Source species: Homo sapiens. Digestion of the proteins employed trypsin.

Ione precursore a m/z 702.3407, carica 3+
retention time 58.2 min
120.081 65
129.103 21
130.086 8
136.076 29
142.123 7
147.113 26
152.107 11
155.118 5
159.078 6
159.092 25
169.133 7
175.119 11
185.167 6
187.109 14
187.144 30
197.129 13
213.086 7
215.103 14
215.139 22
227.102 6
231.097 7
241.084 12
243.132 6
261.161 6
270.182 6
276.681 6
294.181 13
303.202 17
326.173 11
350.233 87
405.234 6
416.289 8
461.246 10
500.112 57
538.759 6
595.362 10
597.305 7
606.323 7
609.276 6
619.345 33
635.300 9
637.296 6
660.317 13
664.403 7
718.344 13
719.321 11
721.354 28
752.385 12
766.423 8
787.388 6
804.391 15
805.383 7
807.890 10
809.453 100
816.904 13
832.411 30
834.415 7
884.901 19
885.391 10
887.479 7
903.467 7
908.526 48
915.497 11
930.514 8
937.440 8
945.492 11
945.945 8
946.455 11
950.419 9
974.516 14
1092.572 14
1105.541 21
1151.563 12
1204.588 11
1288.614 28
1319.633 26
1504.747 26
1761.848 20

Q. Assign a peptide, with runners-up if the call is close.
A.
- LTEEEALDVSDHFPVEFK: firm

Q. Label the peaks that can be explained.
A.
  120.081 Imm-F
  129.103 y_1-H2O+
  130.086 y_1-NH3+
  147.113 y_1+
  187.144 a_2+
  197.129 b_2-H2O+
  215.139 b_2+
  294.181 y_2+
  326.173 b_3-H2O+
  619.345 y_5+
  660.317 y_11++
  752.385 y_13++
  766.423 y_6+
  807.890 y_14-H2O++
  816.904 y_14++
  903.467 y_7+
  937.440 y_16-NH3++
  945.945 y_16++
  1105.541 y_9+
  1204.588 y_10+
  1319.633 y_11+
  1761.848 y_15+

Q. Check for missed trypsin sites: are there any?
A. No missed cleavages.

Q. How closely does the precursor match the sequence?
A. The computed m/z is 702.3406; the error is therefore +0.1 ppm.

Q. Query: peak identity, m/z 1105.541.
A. Peak at m/z 1105.541, assigned y_9+: the last 9 residues (SDHFPVEFK), charge 1+.